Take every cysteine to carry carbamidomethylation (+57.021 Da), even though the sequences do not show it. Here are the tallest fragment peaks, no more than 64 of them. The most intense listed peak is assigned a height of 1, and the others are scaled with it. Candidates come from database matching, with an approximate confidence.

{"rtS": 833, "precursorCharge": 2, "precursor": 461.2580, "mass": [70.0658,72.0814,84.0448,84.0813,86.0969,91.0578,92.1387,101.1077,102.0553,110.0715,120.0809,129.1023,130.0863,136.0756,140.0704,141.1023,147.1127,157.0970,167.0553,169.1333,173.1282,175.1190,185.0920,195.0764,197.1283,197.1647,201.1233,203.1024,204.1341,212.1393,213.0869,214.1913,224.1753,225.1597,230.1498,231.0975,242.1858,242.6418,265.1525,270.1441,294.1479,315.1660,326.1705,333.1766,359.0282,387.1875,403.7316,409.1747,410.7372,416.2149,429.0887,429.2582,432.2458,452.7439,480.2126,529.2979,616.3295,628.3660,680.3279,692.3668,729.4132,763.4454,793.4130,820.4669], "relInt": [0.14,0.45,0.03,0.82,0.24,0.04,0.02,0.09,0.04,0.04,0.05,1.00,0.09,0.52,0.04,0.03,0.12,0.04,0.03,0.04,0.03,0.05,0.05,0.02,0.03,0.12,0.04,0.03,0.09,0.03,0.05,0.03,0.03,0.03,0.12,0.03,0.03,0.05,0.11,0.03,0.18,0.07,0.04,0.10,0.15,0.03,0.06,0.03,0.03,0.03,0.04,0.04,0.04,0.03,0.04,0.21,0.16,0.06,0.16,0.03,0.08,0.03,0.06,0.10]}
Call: KISLADM(+15.99)K
Est. probability: 0.99
Mods: oxidation on M7
Intensity explained: 55%
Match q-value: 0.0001
Species: Acetivibrio thermocellus
Neutral mass: 920.501 Da
Ions assigned:
84.08 → imm(K-NH3)
86.10 → imm(L/I)
101.11 → a1+
129.10 → y1-H2O+
130.09 → y1-NH3+
147.11 → y1+
214.19 → a2+
224.18 → b2-H2O+
225.16 → b2-NH3+
230.15 → y2-CH4SO+
242.19 → b2+
294.15 → y2+
409.17 → y3+
416.21 → y4-CH4SO+
429.26 → prec-CH4SO++
452.74 → prec-NH3++
480.21 → y4+
529.30 → y5-CH4SO+
616.33 → y6-CH4SO+
628.37 → b6+
680.33 → y6+
729.41 → y7-CH4SO+
793.41 → y7+

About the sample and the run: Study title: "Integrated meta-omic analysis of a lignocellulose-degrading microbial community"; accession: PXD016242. Sample details: organism: SEM1b microbial consortium (Ruminiclostridium thermocellum, Coprothermobacter proteolyticus, Methanothermobacter thermautotrophicus and others); material: cells from culture; medium: spruce cellulose medium; time: 23 h. Enzyme used for proteolysis: trypsin. The fragmentation method was HCD, and the measurements were made on Q Exactive.